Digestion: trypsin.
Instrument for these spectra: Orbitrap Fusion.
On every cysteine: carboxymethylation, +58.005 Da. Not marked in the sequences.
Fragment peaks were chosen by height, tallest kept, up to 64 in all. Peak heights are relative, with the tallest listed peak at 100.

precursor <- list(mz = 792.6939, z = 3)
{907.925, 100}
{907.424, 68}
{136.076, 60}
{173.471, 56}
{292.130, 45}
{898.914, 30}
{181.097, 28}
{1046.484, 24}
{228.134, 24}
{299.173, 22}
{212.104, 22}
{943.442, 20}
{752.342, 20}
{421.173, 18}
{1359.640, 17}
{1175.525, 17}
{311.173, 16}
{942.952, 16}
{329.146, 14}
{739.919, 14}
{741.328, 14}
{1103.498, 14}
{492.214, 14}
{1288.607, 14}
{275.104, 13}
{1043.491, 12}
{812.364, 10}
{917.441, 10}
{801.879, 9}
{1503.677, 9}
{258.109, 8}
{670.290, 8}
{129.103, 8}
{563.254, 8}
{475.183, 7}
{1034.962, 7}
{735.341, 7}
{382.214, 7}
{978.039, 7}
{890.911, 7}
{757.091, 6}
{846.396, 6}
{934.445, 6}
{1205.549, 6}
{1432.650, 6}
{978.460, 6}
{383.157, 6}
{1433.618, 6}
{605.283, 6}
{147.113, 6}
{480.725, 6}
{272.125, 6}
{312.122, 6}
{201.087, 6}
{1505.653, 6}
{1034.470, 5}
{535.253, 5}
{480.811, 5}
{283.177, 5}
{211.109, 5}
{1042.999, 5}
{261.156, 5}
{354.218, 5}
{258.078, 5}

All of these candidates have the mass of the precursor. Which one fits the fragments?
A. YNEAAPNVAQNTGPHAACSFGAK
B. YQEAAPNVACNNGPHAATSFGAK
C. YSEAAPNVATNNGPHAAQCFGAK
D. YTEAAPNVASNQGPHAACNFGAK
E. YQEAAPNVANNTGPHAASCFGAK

Choice E (YQEAAPNVANNTGPHAASCFGAK).

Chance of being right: 99%
Matched peaks: 147.113: y1; 670.290: y6; 741.328: y7; 812.364: y8; 1046.484: y10; 1103.498: y11; 1432.650: y14; 1503.677: y15; 752.342: y15++; 801.879: y16++; 907.424: y18++; 942.952: y19++; 978.460: y20++; 1042.999: y21++; 292.130: b2; 421.173: b3; 492.214: b4; 563.254: b5; 129.103: y1-H2O; 898.914: y18-NH3++; 934.445: y19-NH3++; 1034.470: y21-NH3++; 275.104: b2-NH3; 475.183: b4-NH3; 535.253: a5; 201.087: int. EA; 212.104: int. PN; 258.109: int. QE; 272.125: int. EAA; 311.173: int. PNV; 329.146: int. QEA; 382.214: int. APNV; 136.076: imm. Y; 907.925: y18++ iso1